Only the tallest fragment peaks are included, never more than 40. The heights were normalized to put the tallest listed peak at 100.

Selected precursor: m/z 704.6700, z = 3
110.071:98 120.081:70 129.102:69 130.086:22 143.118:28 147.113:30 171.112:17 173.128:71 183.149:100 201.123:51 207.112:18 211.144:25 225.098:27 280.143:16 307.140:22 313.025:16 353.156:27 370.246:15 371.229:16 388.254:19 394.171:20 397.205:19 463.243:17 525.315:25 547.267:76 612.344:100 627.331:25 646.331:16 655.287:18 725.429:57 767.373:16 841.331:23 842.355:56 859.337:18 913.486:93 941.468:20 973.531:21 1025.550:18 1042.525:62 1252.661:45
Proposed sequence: [Acetyl]-AHSFNC[Carbamidomethyl]TPIEGMLSHQLK
Chance of being right: 0.90
PTMs: acetylation on the N-terminus and carbamidomethylation on C6
Elemental formula: C91H142N26O28S2
Share of listed intensity explained: 69%
Observed mass: 2110.988 Da
Order taken from the database: A1-T7, P8-I9, G11-M12, Q16-L17
Peak annotations:
* 110.071 = imm. H
* 120.081 = imm. F
* 129.102 = y1-18
* 130.086 = y1-17
* 147.113 = y1
* 173.128 = int LS-28
* 183.149 = int PI-28
* 201.123 = int LS
* 211.144 = int PI
* 225.098 = int HS
* 353.156 = int SHQ
* 370.246 = y3-18
* 371.229 = y3-17
* 388.254 = y3
* 397.205 = int PIEG
* 525.315 = y4
* 612.344 = y5
* 725.429 = y6
* 913.486 = y8
* 1042.525 = y9
* 1252.661 = y11

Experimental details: Taxonomy: Homo sapiens. Fragmentation | HCD.